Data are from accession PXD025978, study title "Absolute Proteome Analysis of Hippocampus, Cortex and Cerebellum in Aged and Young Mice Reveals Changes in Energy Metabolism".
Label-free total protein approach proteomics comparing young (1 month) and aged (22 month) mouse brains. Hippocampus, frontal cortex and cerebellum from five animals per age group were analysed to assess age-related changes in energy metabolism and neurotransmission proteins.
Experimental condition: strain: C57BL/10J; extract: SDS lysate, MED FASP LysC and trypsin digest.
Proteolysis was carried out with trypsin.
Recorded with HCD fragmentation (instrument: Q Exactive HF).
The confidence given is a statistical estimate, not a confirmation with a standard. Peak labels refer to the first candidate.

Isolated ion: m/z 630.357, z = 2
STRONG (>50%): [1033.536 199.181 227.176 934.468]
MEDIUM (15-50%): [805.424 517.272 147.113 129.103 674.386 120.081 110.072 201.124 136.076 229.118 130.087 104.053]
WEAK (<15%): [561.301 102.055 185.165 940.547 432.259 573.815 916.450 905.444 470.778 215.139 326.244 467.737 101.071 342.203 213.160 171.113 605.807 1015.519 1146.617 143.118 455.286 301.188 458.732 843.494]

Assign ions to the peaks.
y1 147.113, y3 432.259, y4 561.301, y5 674.386, y6 805.424, y7 934.468, y7^2 467.737, y8 1033.536, y8^2 517.272, y9 1146.617, y9^2 573.815, b2 227.176, b3 326.244, b4 455.286, y1-H2O 129.103, y1-NH3 130.087, y7-H2O 916.450, y7-H2O^2 458.732, y8-H2O 1015.519, a2 199.181, internal IV-CO 185.165, internal VE-CO 201.124, internal IV 213.160, internal VE 229.118, internal IVE 342.203, E immonium 102.055, M immonium 104.053

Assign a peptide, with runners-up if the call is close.
1) LIVEMLEREK - 99%

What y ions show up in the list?
y1, y3, y4, y5, y6, y7, y8 and y9.

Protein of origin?
Microtubule-actin cross-linking factor 1, isoforms 1/2/3/4 (Macf1, Q9QXZ0), residues 408 to 417.

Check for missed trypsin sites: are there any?
The number of missed sites is 1: after R8.

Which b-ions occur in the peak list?
b2, b3 and b4.